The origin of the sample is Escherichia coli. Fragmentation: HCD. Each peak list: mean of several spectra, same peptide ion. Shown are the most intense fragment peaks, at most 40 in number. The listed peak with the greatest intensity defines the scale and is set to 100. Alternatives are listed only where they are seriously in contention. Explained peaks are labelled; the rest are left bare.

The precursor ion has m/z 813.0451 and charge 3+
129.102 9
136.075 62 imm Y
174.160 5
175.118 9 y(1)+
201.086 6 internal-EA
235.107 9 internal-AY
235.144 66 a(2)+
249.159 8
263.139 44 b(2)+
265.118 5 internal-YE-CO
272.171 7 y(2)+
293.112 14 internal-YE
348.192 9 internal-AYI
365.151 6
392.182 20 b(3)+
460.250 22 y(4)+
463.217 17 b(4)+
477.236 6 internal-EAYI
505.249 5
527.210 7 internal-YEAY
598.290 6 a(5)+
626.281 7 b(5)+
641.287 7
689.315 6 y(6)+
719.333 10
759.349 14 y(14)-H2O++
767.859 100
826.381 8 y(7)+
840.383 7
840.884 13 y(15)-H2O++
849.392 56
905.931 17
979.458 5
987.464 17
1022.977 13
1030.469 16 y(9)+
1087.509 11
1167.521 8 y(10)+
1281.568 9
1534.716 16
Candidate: VYEAYIYPGVN(deam)HGFHNDSTPR
Reliability: very high
Other candidates: none found
Molecular formula: C111H153N29O34 | Explained intensity: 56%